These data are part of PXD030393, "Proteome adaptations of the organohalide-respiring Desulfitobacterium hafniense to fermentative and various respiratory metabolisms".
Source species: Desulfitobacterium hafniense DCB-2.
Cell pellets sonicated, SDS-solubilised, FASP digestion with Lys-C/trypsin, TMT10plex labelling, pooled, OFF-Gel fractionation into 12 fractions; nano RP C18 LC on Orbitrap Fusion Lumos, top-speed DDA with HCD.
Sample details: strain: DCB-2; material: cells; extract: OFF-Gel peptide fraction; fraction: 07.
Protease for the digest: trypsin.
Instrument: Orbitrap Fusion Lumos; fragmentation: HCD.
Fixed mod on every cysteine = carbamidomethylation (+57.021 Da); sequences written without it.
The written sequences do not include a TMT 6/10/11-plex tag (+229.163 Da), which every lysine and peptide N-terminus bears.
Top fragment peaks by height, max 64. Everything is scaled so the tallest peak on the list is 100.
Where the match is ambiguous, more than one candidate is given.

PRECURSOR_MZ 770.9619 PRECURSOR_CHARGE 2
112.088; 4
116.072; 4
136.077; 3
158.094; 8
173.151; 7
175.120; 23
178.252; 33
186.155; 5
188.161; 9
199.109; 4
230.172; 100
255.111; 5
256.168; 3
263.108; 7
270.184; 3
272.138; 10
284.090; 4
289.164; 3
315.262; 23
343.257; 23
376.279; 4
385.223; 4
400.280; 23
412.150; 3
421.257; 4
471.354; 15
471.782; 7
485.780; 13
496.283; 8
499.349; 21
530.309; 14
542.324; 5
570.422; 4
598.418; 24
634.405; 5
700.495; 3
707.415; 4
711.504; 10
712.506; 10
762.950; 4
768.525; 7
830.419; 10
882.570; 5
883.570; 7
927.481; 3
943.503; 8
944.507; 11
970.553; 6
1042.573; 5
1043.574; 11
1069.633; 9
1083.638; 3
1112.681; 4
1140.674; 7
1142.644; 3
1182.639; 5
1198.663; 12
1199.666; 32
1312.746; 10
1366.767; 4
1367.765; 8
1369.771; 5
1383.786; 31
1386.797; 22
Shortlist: {"IGVVLGNEGALNR": "weak", "LGVVLGNEGALNR": "weak"}
Marked peaks for the leading candidate: 230.17 [cleaved tag], 598.42 [b_4], 315.26 [a_1], 400.28 [b_2], 175.12 [y_1], 343.26 [b_1], 499.35 [b_3], 471.35 [a_3], 530.31 [y_5], 1198.66 [y_12], 272.14 [y_2-NH3], 711.50 [b_5], 830.42 [y_8], 943.50 [y_9], 158.09 [y_1-NH3], 768.53 [b_6], 1042.57 [y_10], 882.57 [b_7], 385.22 [y_3-NH3], 112.09 [imm. R-NH3], 570.42 [a_4], 256.17 [GVV internal], 270.18 [VLG internal], 289.16 [y_2]